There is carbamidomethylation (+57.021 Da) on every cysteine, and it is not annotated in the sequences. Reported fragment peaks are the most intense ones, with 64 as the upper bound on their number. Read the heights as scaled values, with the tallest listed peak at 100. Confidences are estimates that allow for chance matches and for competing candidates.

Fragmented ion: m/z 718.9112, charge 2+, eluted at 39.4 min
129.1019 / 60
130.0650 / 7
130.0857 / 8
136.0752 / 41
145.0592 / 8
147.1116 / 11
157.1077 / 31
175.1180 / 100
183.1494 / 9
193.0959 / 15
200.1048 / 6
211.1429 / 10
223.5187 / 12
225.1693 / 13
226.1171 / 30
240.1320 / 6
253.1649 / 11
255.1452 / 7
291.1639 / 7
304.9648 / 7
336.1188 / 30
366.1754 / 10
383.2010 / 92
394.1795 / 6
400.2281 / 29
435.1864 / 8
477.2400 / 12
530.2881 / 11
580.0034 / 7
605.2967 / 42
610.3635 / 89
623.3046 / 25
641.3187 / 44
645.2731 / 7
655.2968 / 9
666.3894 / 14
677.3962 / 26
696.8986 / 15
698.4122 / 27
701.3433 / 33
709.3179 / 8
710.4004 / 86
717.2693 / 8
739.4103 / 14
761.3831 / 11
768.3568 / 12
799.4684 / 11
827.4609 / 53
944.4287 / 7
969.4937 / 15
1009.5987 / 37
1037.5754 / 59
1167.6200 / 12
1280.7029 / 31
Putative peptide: RLVVTEEPIPQR, near certain
Formula: C63H109N19O19
Bond coverage: 7 of 11
Protein match: Proliferation marker protein Ki-67 (Mki67, E9PVX6)
Neutral mass: 1435.808 Da
Order taken from the database: T5-E6, P8-I9, P10-Q11
Ion assignments: 175.1180 [y(1)+], 400.2281 [y(3)+], 610.3635 [y(5)+], 739.4103 [y(6)+], 969.4937 [y(8)+], 1167.6200 [y(10)+], 1280.7029 [y(11)+], 698.4122 [b(6)+], 827.4609 [b(7)+], 1037.5754 [b(9)+], 157.1077 [y(1)-H2O+], 383.2010 [y(3)-NH3+], 253.1649 [b(2)-NH3+], 1009.5987 [a(9)+], 710.4004 [parent-NH3++], 183.1494 [int(PI-CO)], 211.1429 [int(PI)], 226.1171 [int(PQ)]

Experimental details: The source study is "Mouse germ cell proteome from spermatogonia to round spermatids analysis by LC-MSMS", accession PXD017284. Taxon: Mus musculus. The sample: material: male germ cells; fraction: fraction 2. Protease: trypsin. Instrument used: Q Exactive HF. Fragmentation used: HCD.